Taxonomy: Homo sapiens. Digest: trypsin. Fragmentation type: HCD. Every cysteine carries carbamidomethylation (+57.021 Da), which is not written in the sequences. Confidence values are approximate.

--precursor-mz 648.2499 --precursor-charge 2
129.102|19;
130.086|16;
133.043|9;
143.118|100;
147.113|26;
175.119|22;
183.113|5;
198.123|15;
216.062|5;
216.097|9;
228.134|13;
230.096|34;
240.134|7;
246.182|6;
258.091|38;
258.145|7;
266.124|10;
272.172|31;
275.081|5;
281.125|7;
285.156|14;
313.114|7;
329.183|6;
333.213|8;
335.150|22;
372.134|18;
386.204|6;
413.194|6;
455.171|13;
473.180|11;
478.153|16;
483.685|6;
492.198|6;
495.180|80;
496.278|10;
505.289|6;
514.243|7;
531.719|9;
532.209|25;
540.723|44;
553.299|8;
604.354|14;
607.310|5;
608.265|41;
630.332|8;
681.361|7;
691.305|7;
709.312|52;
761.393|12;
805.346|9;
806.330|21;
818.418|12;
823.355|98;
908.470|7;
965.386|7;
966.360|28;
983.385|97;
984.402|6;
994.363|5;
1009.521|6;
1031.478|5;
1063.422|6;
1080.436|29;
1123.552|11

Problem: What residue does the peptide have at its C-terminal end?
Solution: Arginine [R].

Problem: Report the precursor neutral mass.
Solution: 1294.485 Da; that is (m/z − 1.00728) times 2.

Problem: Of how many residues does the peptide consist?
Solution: 10 residues long.

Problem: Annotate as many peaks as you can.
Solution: y1 at 175.119 | y2 at 335.150 | y3 at 495.180 | y4 at 608.265 | y5 at 709.312 | y6 at 823.355 | y7 at 983.385 | y7++ at 492.198 | y8 at 1080.436 | y8++ at 540.723 | b2 at 216.062 | b3 at 313.114 | y3-NH3 at 478.153 | y5-H2O at 691.305 | y6-H2O at 805.346 | y6-NH3 at 806.330 | y7-NH3 at 966.360 | y7-NH3++ at 483.685 | y8-NH3 at 1063.422 | y8-H2O++ at 531.719 | y8-NH3++ at 532.209 | NT internal at 216.097 | PC-CO internal at 230.096 | PC internal at 258.091 | CN internal at 275.081 | NTI internal at 329.183 | PCN internal at 372.134 | PCNT internal at 473.180 | immonium C(cam) at 133.043

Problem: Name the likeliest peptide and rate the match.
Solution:
1) (+43.01)-GDPCNTICCR 0.99

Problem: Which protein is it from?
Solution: Phospholipase B-like 1 (PLBD1, Q6P4A8), residues 467 to 476.

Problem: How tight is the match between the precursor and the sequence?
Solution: Calculated m/z 648.2499 implies an error of 0.0 ppm.

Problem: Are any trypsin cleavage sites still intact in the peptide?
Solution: Count: 0.